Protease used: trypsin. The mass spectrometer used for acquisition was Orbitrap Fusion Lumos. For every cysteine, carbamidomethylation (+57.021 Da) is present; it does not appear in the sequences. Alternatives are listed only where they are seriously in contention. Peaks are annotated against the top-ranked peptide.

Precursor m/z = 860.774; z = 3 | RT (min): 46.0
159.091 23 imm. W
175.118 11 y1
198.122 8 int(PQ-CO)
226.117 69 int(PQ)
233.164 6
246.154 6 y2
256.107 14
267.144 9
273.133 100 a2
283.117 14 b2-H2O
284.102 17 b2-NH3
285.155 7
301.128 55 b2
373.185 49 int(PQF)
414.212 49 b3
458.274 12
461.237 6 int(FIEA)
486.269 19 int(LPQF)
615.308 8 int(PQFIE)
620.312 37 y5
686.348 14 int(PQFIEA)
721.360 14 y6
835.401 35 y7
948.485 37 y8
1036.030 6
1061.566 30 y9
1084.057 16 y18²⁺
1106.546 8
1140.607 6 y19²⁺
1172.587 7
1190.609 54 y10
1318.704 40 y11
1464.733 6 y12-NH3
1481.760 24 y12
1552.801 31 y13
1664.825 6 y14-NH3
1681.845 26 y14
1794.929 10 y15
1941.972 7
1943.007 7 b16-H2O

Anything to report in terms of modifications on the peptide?
No, none to report.

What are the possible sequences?
NWLPQFIEAYKEILNTPNYAR
How sure: 0.99